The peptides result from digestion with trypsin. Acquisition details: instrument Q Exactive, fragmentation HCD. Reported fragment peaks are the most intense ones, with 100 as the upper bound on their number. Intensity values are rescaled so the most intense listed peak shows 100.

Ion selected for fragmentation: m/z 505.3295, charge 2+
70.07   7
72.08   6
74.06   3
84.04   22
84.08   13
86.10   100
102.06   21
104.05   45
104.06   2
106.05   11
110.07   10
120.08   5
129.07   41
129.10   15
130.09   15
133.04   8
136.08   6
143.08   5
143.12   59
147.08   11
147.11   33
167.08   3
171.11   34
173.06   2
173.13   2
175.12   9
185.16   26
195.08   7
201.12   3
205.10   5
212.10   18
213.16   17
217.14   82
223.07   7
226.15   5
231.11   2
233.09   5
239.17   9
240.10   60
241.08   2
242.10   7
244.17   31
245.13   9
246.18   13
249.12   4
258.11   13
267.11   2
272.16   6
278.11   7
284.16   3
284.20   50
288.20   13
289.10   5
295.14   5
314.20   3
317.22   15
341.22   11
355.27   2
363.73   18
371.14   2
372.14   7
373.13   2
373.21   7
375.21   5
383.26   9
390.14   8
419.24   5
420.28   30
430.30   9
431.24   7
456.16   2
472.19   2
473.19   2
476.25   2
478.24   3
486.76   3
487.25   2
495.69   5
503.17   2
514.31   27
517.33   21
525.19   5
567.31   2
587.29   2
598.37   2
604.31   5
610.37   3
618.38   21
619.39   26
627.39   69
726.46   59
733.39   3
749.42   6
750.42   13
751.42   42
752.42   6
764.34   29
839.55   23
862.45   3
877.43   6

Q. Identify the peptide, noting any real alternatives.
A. GIIVLNRPK
Confidence: very high, 99%

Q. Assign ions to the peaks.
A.
86.10 → L/I immonium
627.39 → y5
143.12 → a2
726.46 → y6
284.20 → b3
171.11 → b2
147.11 → y1
244.17 → y2
420.28 → y7++
514.31 → y4
839.55 → y7
363.73 → y6++
129.10 → y1-H2O
130.09 → y1-NH3
84.08 → K-NH3 immonium
383.26 → b4
70.07 → P immonium
72.08 → V immonium
226.15 → y2-H2O
314.20 → y5++
610.37 → y5-NH3
355.27 → a4
Apparently also in the isolation window: EQMTSLAVK, 2+, precursor 503.77. Ions: y2 246.18, b2 258.11, y3 317.22, y4 430.30, y5 517.33, y6 618.38, y7 749.42